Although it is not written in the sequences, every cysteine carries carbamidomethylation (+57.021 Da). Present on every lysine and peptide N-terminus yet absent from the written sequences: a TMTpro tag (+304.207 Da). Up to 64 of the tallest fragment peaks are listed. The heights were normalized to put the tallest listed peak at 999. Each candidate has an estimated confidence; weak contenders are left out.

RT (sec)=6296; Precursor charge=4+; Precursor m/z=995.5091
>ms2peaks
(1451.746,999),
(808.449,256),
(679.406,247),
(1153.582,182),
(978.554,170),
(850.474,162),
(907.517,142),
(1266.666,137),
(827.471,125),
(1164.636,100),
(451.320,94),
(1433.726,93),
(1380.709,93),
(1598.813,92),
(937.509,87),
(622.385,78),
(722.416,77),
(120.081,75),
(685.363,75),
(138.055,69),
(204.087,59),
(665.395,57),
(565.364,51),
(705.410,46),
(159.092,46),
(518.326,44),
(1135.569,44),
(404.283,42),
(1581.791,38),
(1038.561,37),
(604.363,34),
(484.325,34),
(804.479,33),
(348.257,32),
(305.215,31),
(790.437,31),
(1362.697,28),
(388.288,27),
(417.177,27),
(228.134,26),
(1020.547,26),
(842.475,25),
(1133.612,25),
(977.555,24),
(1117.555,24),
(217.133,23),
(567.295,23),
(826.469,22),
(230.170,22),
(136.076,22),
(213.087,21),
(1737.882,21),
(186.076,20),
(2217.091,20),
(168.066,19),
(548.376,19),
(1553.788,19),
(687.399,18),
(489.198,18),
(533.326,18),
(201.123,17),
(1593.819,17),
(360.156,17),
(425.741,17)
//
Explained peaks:
- y1 +K, 451.320
- y2 +N, 565.364
- y3 +G, 622.385
- y4 +G, 679.406
- y5 +E, 808.449
- y6 +V, 907.517
- y7 +A, 978.554
- y8 +W, 1164.636
- y12, 1593.819
- b1 +V, 404.283
- b2 +N, 518.326
- b3 +F, 665.395
- b4 +G, 722.416
- b5 +Q, 850.474
- b6 +S, 937.509
- b7 +T, 1038.561
- b8 +D, 1153.582
- b9 +L, 1266.666
- b10 +N, 1380.709
- b11 +A, 1451.746
- b12 +F, 1598.813
- y5-H2O, 790.437
- b7-H2O, 1020.547
- b8-H2O, 1135.569
- b10-H2O, 1362.697
- b11-H2O, 1433.726
- b12-NH3, 1581.791
- b14-NH3, 1737.882
- int LN, 228.134
- imm F, 120.081
- imm W, 159.092
- cleaved tag, 305.215
Best candidate: VNFGQSTDLNAFVGAVSMTAADSNLWAVEGGNK, secure
PTMs: only the fixed ones
Elemental formula: C162[13C]14H274N42[15N]4O56S
Intensity explained: 78%
Source protein: Prenylcysteine oxidase 1 (Pcyox1, Q99ML5)
Species: Rattus norvegicus
Residues whose order the peaks leave open: V13-A21, D22-L25

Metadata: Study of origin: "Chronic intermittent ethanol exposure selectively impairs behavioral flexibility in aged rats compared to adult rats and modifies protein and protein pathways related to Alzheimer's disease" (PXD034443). Biological source: Rattus norvegicus. The sample: material: hippocampus; time: young adult (8 weeks old at start); tmt mix: ethanol gavage and water gavage rats; fraction: 12. Digestion enzyme: trypsin. Instrument | Q Exactive HF.